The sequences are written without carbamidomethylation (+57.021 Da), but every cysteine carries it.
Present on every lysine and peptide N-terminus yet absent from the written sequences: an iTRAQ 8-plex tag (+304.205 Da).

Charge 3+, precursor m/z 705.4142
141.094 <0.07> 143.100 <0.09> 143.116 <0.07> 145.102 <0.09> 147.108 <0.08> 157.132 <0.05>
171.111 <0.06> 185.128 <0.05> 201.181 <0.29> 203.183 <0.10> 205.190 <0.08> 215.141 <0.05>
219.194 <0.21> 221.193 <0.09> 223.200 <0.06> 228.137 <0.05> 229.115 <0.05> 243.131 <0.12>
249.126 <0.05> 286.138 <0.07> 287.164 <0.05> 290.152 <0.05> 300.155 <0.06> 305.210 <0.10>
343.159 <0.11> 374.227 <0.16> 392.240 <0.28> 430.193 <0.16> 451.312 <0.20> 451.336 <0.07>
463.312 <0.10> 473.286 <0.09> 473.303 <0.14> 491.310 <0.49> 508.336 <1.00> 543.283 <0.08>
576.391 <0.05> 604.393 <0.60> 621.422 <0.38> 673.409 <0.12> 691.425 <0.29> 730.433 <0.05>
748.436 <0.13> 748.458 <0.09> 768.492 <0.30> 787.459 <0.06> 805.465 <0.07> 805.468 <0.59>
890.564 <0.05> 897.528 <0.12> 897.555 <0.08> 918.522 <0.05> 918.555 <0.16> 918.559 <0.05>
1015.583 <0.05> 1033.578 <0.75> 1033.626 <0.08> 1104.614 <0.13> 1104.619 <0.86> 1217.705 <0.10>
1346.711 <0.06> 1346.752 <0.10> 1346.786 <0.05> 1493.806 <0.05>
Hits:
1) SVISGGLDALEFIGK [confident]
PTMs: only the fixed ones | Molecular formula: C82[13C]14H160N22[15N]2O28 | Theoretical neutral mass: 2113.2244 Da | Intensity explained: 73% | Cleavages seen: 14 of 14 | Measured neutral mass: 2113.221 Da
Explained peaks: 143.116 internal-GL-CO, 157.132 internal-AL-CO, 171.111 internal-GL, 185.128 internal-AL, 229.115 internal-LD, 243.131 internal-LE, 286.138 internal-GLD, 300.155 internal-LDA, 305.210 intact tag, 343.159 internal-GGLD, 392.240 b1, 451.312 y1, 463.312 a2, 473.303 b2-H2O, 491.310 b2, 508.336 y2, 604.393 b3, 621.422 y3, 673.409 b4-H2O, 691.425 b4, 730.433 b5-H2O, 748.458 b5, 768.492 y4, 787.459 b6-H2O, 805.468 b6, 897.528 y5, 918.555 b7, 1015.583 b8-H2O, 1033.578 b8, 1104.619 b9, 1217.705 b10, 1346.752 b11, 1493.806 b12

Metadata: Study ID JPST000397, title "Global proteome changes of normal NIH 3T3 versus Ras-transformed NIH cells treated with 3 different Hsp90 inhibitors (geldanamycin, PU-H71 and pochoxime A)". The specimen is from Mus musculus. Experimental condition: material: cultured fibroblast cells; time: 24 h treatment; medium: DMEM with 10% fetal bovine serum; mixed in run: normal NIH-3T3 and Ras-transformed NIH-3T3 cells treated with vehicle (DMSO), geldanamycin, PU-H71 or pochoxime A. Proteolysis was carried out with trypsin. Spectra from TripleTOF 5600.